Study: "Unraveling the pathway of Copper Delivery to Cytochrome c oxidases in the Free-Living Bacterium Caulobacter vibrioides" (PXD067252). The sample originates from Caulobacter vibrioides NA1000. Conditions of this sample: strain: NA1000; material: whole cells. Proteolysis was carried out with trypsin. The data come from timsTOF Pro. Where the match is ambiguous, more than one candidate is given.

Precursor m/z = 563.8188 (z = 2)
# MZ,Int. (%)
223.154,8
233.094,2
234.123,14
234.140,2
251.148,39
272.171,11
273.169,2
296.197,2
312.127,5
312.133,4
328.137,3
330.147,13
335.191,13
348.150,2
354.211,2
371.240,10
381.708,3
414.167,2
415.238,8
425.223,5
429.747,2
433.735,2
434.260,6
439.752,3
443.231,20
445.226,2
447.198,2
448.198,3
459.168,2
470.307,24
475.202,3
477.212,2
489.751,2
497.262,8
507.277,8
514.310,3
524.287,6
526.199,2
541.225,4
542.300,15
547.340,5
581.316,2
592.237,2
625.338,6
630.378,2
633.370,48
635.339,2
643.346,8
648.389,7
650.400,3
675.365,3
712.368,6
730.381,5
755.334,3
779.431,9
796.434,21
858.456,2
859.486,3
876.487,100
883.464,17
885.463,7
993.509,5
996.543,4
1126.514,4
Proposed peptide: LHPMTLVTSK
Reliability: 99%
Modifications: none; Molecular formula: C50H87N13O14S; Precursor mass error: +1.3 ppm; Protein: Glucose-1-phosphate thymidylyltransferase (CCNA_01199, A0A0H3C7C7); Position in protein: 14-23
Assignments: 223.154: a2, 251.148: b2, 330.147: internal PMT, 335.191: y3, 381.708: y7-NH3^2, 429.747: y8-H2O^2, 434.260: y4, 443.231: internal PMTL, 507.277: y9^2, 542.300: internal PMTLV, 547.340: y5, 630.378: y6-H2O, 643.346: internal PMTLVT, 648.389: y6, 675.365: b6-H2O, 779.431: y7, 876.487: y8